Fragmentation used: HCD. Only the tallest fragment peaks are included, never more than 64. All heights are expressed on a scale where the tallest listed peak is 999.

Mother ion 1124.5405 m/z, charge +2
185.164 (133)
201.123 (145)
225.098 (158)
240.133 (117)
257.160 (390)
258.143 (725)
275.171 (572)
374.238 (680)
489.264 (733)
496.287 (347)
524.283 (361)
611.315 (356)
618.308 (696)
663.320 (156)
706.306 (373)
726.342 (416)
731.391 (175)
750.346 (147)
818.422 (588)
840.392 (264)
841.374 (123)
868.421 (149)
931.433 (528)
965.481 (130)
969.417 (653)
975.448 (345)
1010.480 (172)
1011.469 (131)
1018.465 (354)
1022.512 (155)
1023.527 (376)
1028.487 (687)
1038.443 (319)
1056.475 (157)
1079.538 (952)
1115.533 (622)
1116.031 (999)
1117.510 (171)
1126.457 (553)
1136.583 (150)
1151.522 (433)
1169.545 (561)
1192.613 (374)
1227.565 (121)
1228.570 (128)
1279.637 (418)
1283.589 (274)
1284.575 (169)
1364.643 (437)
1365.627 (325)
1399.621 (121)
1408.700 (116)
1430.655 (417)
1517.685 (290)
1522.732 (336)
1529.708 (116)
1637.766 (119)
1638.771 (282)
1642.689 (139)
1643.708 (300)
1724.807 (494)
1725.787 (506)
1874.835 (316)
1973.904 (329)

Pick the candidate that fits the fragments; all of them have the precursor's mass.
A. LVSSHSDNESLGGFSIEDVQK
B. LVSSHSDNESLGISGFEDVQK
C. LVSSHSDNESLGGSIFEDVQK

Answer: A, LVSSHSDNESLGGFSIEDVQK.

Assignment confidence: 0.99
Assignments:
y2	275.17
y3	374.24
y4	489.26
y5	618.31
y6	731.39
y7	818.42
y8	965.48
y9	1022.51
y10	1079.54
y11	1192.61
y12	1279.64
y13	1408.70
y14	1522.73
y15	1637.77
y16	1724.81
y17 2+	931.43
y19 2+	1018.47
b5	524.28
b6	611.32
b7	726.34
b8	840.39
b9	969.42
b11	1169.55
b13	1283.59
b14	1430.66
b15	1517.69
b18	1874.84
b19	1973.90
y2-H2O	257.16
y2-NH3	258.14
b10-H2O	1038.44
b11-H2O	1151.52
b15-H2O 2+	750.35
a2	185.16
a5	496.29
precursor-H2O 2+	1115.53
precursor-NH3 2+	1116.03
int. SL	201.12
int. SH	225.10